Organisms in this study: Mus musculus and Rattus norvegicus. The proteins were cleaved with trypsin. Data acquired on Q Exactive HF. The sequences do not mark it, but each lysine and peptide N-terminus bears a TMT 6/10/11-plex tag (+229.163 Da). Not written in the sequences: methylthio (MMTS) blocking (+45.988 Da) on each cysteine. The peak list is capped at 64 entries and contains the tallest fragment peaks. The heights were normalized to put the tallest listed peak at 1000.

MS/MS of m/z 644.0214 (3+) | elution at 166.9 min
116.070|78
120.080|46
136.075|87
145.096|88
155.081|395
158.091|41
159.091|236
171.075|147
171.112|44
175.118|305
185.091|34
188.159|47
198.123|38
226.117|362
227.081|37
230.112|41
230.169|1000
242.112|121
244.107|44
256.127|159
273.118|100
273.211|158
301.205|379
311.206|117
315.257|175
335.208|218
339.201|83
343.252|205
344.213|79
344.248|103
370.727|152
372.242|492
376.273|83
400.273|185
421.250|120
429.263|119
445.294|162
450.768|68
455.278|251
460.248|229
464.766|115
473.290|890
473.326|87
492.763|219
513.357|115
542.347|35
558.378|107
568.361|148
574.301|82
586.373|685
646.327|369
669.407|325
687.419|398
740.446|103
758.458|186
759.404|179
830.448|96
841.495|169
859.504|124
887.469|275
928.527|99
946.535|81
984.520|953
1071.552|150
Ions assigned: 155.081 int. PG; 158.091 y1-NH3; 159.091 imm. W; 171.112 int. GL; 175.118 y1; 185.091 int. SP; 226.117 int. PGA; 230.169 tag ion; 242.112 int. SPG; 244.107 int. WG; 273.118 y2-NH3; 273.211 a1; 301.205 b1; 339.201 int. PGAL; 344.248 a2; 372.242 b2; 445.294 a3; 455.278 b3-H2O; 460.248 y4; 473.290 b3; 492.763 y9++; 558.378 a4; 568.361 b4-H2O; 586.373 b4; 646.327 y5; 669.407 b5-H2O; 687.419 b5; 740.446 b6-H2O; 758.458 b6; 759.404 y6; 830.448 y7; 841.495 b7-H2O; 859.504 b7; 887.469 y8; 928.527 b8-H2O; 946.535 b8; 984.520 y9; 1071.552 y10
Hits:
#1 AATITATSPGALWGLDR: 0.99
Modified residues: only the fixed ones; Molecular formula: C83[13C]4H141N22[15N]O26; Explained intensity: 79%; Bonds covered: 14 of 16; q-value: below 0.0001; Neutral mass: 1929.042 Da; Order taken from the database: G14-D16